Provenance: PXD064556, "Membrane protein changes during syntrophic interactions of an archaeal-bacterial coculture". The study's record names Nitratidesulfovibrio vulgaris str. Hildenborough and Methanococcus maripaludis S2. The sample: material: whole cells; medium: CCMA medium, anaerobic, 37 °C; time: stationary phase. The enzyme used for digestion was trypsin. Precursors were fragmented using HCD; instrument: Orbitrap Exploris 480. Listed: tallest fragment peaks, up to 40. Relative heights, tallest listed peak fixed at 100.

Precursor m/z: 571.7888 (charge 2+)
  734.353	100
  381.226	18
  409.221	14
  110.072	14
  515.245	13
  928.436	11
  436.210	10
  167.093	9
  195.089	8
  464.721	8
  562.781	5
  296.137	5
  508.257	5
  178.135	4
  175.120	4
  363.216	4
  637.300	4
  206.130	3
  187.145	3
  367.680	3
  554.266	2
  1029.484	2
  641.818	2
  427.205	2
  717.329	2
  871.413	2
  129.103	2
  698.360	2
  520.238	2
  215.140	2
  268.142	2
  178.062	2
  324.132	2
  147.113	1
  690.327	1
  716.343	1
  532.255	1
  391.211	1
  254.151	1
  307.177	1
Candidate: LTGHPEMTTR
Reliability: 0.99
Molecular formula: C47H79N15O16S
Explained intensity: 88%
Cleavages seen: 7 of 9
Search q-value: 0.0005
Source protein: Iron-sulfur cluster-binding protein (DVU_3033, Q726S3)
Protein's organism: Nitratidesulfovibrio vulgaris
Termini: one end was not made by the enzyme
Explained peaks: imm(H) at 110.072 | GH-CO internal at 167.093 | y1 at 175.120 | a2 at 187.145 | GH internal at 195.089 | b2 at 215.140 | b3-H2O at 254.151 | TGH internal at 296.137 | y6(2+) at 367.680 | a4 at 381.226 | b4-H2O at 391.211 | b4 at 409.221 | y7-H2O(2+) at 427.205 | y7(2+) at 436.210 | y8(2+) at 464.721 | y4 at 508.257 | y9(2+) at 515.245 | precursor-H2O(2+) at 562.781 | y5 at 637.300 | y6-H2O at 716.343 | y6-NH3 at 717.329 | y6 at 734.353 | y7 at 871.413 | y8 at 928.436 | y9 at 1029.484